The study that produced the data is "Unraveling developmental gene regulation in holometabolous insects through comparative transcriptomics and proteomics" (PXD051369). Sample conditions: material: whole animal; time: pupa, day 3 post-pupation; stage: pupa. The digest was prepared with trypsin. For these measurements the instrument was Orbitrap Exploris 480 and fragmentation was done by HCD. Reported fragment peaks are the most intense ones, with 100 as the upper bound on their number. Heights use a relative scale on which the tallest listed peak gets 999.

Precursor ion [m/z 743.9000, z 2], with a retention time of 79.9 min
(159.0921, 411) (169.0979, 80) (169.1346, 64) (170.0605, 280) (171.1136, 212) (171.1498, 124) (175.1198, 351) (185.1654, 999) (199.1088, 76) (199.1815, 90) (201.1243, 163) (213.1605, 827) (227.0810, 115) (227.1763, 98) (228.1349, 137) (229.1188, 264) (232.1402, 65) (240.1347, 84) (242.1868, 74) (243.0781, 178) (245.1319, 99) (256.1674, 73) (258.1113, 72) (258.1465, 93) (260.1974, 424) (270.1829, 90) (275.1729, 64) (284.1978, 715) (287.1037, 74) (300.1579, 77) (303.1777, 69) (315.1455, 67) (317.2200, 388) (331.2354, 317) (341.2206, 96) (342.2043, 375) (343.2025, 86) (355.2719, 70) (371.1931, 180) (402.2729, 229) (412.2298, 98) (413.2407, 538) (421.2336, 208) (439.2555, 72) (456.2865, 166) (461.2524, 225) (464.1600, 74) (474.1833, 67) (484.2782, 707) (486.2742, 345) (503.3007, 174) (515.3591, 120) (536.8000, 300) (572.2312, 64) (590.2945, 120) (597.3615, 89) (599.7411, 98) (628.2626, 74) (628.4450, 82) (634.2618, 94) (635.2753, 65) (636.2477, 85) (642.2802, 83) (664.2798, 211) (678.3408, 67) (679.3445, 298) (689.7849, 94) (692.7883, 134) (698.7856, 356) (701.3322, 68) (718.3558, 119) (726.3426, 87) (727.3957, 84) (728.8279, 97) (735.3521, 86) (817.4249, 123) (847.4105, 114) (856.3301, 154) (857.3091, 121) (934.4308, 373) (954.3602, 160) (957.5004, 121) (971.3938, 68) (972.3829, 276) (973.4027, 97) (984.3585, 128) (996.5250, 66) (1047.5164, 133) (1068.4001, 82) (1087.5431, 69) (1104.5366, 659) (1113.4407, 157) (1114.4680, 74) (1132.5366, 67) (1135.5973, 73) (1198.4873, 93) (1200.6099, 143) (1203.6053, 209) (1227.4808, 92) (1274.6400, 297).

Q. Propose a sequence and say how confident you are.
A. LVAVGLSEQEWQK - 99%

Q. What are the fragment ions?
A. 275.1729 y2; 461.2524 y3; 590.2945 y4; 718.3558 y5; 934.4308 y7; 1047.5164 y8; 1104.5366 y9; 1203.6053 y10; 1274.6400 y11; 213.1605 b2; 284.1978 b3; 258.1465 y2-17; 701.3322 y5-17; 185.1654 a2; 228.1349 int(AVG); 270.1829 int(VAV); 341.2206 int(AVGL); 474.1833 int(SEQE); 159.0921 W immonium

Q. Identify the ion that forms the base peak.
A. The ion a2 gives the peak at m/z 185.1654; it corresponds to the first 2 residues (LV), charge 1+, minus CO.

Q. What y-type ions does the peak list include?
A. y2, y3, y4, y5, y7, y8, y9, y10 and y11.

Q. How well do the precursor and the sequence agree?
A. The calculated value is m/z 743.8986, and the resulting error is +1.8 ppm.